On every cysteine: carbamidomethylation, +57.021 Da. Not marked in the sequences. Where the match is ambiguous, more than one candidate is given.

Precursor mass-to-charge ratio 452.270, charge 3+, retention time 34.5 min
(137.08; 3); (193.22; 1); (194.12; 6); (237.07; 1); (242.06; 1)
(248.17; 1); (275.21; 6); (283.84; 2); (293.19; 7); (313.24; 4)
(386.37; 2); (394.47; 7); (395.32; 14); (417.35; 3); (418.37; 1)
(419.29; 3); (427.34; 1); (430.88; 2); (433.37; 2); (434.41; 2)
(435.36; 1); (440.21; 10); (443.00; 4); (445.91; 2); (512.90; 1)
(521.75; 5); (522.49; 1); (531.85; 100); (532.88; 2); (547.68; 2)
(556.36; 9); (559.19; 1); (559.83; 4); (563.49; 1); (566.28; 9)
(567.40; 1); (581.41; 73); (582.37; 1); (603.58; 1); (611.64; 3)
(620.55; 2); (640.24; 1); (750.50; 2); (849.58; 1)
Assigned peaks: 313.24 is y(2); 531.85 is y(8)^2; 581.41 is y(9)^2; 194.12 is b(2); 293.19 is b(3); 556.36 is b(5); 521.75 is b(9)^2; 275.21 is b(3)-H2O
Interpretation: GK(+8)VPR(+10)PIFEQR(+10) - 75%
Neutral mass: 1353.788 Da

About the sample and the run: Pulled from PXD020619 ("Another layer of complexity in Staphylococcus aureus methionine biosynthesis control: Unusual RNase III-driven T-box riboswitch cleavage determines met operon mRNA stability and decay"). This one is from Staphylococcus aureus subsp. aureus str. Newman. Proteolysis: trypsin. Fragmentation was done with CID. Fragment m/z values are accurate only to about 0.5.